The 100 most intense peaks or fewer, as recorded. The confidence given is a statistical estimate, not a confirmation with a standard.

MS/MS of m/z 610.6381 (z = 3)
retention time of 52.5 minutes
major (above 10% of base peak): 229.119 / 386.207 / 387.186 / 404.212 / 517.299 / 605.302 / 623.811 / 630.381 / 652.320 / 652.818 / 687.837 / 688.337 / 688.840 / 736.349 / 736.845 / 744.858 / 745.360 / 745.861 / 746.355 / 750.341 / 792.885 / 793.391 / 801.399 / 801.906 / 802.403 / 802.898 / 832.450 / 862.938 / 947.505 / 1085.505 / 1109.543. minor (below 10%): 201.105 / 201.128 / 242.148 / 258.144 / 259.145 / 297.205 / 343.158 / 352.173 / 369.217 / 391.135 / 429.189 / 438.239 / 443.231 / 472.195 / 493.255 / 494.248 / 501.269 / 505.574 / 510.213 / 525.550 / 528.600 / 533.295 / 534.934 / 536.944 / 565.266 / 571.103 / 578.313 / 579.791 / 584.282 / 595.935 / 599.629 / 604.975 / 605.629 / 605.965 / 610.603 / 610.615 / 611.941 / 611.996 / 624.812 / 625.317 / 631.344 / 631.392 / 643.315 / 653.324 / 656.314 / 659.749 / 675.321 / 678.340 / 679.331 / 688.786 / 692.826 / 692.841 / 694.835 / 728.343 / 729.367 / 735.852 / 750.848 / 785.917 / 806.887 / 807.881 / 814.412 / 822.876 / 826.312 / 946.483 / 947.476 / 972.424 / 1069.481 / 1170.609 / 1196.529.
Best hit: DLLNAGHYNSDLIQEK
Probability: 99%
Share of listed intensity explained: 66%
Bonds covered: 12 of 15
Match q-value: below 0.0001
Neutral mass: 1828.892 Da
Order not shown by the fragments: D1-L2, Q14-K16
Peak annotations: [(201.128, "a2"), (229.119, "b2"), (242.148, "internal IQ"), (258.144, "y2-H2O"), (352.173, "b7-H2O++"), (386.207, "y3-H2O"), (387.186, "y3-NH3"), (404.212, "y3"), (429.189, "internal AGHY"), (438.239, "b4-H2O"), (472.195, "internal GHYN"), (517.299, "y4"), (604.975, "parent-NH3+++"), (623.811, "y10++"), (630.381, "y5"), (643.315, "y11-H2O++"), (652.320, "y11++"), (652.818, "y11++ isotope"), (653.324, "y11++ 2nd isotope"), (679.331, "y12-NH3++"), (687.837, "y12++"), (735.852, "y13-H2O++"), (736.349, "y13-NH3++"), (736.845, "y13-NH3++ isotope"), (744.858, "y13++"), (745.360, "y13++ isotope"), (745.861, "y13++ 2nd isotope"), (792.885, "y14-NH3++"), (793.391, "y14-NH3++ isotope"), (801.399, "y14++"), (801.906, "y14++ isotope"), (802.403, "y14++ 2nd isotope"), (802.898, "y14++ 3rd isotope"), (832.450, "y7"), (946.483, "y8"), (1085.505, "b10"), (1109.543, "y9")]

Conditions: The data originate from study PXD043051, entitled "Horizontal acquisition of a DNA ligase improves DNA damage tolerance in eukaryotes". Species of origin: Adineta vaga. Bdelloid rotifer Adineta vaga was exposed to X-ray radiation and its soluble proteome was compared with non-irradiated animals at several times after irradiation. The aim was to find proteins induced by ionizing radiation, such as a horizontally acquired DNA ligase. Experimental condition: material: whole animal soluble protein extract. The protease here was trypsin. Which instrument? timsTOF Pro.